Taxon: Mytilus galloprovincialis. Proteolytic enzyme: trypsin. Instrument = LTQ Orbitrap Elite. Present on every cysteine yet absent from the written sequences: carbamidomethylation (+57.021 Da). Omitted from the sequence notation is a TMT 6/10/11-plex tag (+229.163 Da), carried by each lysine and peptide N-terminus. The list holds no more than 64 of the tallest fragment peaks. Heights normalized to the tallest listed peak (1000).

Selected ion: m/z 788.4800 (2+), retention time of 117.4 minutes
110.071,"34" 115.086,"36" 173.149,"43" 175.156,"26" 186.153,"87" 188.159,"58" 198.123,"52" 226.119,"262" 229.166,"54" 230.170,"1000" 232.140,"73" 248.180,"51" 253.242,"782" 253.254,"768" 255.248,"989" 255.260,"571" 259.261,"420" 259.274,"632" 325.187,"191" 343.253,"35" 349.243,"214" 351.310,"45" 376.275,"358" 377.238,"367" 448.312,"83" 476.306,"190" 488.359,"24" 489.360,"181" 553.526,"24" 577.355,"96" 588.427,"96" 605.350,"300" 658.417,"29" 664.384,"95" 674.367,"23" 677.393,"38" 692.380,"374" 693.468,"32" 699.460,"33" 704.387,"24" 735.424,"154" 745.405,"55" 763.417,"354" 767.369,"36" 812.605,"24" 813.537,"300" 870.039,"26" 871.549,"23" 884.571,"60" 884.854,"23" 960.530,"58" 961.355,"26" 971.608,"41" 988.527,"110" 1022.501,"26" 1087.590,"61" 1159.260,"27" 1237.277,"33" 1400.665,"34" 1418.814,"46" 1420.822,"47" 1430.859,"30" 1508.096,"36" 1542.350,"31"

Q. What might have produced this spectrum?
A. FVESAPQVIK - near certain

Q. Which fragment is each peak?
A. 230.17 = tag ion, 325.19 = internal PQV, 349.24 = a1, 376.28 = y1, 377.24 = b1, 448.31 = a2, 476.31 = b2, 489.36 = y2, 577.36 = a3, 588.43 = y3, 605.35 = b3, 664.38 = a4, 674.37 = b4-H2O, 692.38 = b4, 699.46 = y4-NH3, 735.42 = a5, 745.41 = b5-H2O, 763.42 = b5, 813.54 = y5, 884.57 = y6, 960.53 = a7, 971.61 = y7, 988.53 = b7, 1087.59 = b8

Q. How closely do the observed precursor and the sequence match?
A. Since the calculated m/z is 788.4792, the error works out to +1.1 ppm.

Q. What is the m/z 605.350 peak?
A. Ion: b3. m/z: 605.350. Corresponds to the first 3 residues (FVE), charge 1+.